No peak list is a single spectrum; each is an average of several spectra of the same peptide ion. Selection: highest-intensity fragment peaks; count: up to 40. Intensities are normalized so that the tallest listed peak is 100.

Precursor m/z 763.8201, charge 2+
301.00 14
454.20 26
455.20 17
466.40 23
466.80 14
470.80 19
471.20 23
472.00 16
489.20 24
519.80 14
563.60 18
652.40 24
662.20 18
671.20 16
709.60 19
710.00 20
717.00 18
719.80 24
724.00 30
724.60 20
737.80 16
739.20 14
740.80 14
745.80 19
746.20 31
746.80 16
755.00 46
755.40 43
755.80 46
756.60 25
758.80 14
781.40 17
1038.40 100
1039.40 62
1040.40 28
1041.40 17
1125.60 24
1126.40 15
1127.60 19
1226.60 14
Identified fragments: y(3) (466.40) | y(4) (652.40) | y(5) (781.40) | y(7) (1038.40) | y(7)²⁺ (519.80) | y(8) (1125.60) | y(9) (1226.60) | y(10)²⁺ (671.20) | b(3) (301.00) | b(5) (489.20) | b(7) (746.20) | b(5)-H2O or y(6)²⁺ (471.20) | precursor-H2O²⁺ (755.00) | y(7) 13C (1039.40) | y(8) 13C (1126.40)
Ranking:
  GQDTSPC(+57.02)EWYQR	confident, 99%
Calculated monoisotopic mass: 1525.6256 Da
Share of listed intensity explained: 46%
Order taken from the database: G1-Q2, P6-C7, Y10-R12

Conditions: The sample analysed here came from Danio rerio. Precursor fragmentation: CID. Fragment tolerance: 0.5 m/z.